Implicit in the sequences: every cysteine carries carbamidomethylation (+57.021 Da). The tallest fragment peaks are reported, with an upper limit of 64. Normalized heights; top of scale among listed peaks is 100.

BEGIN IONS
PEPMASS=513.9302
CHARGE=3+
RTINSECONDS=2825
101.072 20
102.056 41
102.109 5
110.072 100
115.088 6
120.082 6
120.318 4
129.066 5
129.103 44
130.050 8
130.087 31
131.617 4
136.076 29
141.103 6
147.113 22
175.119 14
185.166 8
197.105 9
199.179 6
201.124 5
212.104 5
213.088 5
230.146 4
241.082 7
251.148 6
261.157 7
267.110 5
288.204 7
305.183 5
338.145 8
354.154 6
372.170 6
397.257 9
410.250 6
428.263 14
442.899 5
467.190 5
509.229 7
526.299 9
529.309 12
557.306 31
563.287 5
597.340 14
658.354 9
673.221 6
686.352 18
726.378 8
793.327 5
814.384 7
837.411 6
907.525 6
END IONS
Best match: GRLTEEQEAEHLK (0.99)
Error: -0.1 ppm | Bond coverage: 8 of 12 | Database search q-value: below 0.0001 | Organism: Bordetella bronchiseptica | Measured neutral mass: 1538.769 Da | Residues the ladder does not order: G1-T4, H11-L12
Ions assigned: immonium Q (101.072), immonium E (102.056), immonium H (110.072), y_1-H2O (129.103), y_1-NH3 (130.087), y_1 (147.113), b_2-NH3 (197.105), int(EH) (267.110), int(AEH) (338.145), y_3 (397.257), b_4-H2O (410.250), b_4 (428.263), int(EAEH) (467.190), y_4 (526.299), a_5 (529.309), b_5 (557.306), y_5 (597.340), a_6 (658.354), b_6 (686.352), y_6 (726.378), y_7-NH3 (837.411)

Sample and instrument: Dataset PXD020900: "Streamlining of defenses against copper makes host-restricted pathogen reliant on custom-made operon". Sample source (organism): Bordetella bronchiseptica. Sample details: material: cells; medium: Stainer-Scholte medium. The proteins were cleaved with trypsin. Data acquired on Q Exactive.